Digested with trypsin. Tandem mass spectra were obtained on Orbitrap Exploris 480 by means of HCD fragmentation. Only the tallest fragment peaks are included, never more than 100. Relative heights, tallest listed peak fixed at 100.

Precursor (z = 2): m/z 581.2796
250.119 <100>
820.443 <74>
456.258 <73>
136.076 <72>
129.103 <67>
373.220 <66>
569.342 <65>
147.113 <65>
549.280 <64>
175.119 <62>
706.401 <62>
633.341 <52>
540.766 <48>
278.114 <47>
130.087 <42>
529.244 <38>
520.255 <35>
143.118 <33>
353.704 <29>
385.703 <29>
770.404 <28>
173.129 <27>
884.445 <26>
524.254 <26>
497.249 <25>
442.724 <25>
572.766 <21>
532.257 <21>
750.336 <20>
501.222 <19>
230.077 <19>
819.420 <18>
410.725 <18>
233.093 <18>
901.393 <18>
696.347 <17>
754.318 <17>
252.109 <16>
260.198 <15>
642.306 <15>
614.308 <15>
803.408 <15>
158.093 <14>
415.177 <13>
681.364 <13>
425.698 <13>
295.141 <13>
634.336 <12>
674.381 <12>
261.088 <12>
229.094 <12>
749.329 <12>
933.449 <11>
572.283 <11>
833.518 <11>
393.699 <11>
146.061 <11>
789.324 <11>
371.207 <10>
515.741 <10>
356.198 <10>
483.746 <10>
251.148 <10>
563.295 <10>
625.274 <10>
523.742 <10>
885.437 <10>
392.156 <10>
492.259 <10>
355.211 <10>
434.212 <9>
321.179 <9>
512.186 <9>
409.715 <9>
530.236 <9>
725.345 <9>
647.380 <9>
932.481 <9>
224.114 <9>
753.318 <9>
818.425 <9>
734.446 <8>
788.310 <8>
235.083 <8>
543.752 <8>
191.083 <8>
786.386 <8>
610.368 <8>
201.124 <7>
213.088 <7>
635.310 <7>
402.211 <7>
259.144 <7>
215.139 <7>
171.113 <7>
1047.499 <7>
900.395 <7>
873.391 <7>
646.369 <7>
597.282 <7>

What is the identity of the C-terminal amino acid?
R, arginine.

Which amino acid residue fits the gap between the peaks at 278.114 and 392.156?
With a residue mass of 114.043, asparagine (N) matches the gap of 114.042.

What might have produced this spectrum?
NYNHLM[Oxidation]PTR
Match probability: 99%

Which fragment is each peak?
imm(Y) = 136.076, y1-17 = 158.093, y1 = 175.119, a2 = 250.119, y2-17 = 259.144, b2-17 = 261.088, b2 = 278.114, y6-64^2 = 353.704, y3-18 = 355.211, y3-17 = 356.198, y3 = 373.220, y6^2 = 385.703, b3 = 392.156, y7-64^2 = 410.725, int(YNH) = 415.177, y7-17^2 = 434.212, y7^2 = 442.724, y4-64 = 456.258, y8-64^2 = 492.259, b4-17 = 512.186, y8-17^2 = 515.741, y4 = 520.255, y8^2 = 524.254, prec-64^2 = 549.280, y5-64 = 569.342, prec-17^2 = 572.766, a5 = 614.308, b5-17 = 625.274, y5 = 633.341, b5 = 642.306, y6-64 = 706.401, y6 = 770.404, y7-64 = 820.443, y7 = 884.445, y8 = 1047.499

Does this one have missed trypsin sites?
None were missed.

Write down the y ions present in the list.
y1, y3, y4, y5, y6, y7 and y8.

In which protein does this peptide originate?
60S ribosomal protein L27 (RpL27, Q5UAR2), residues 76 to 84.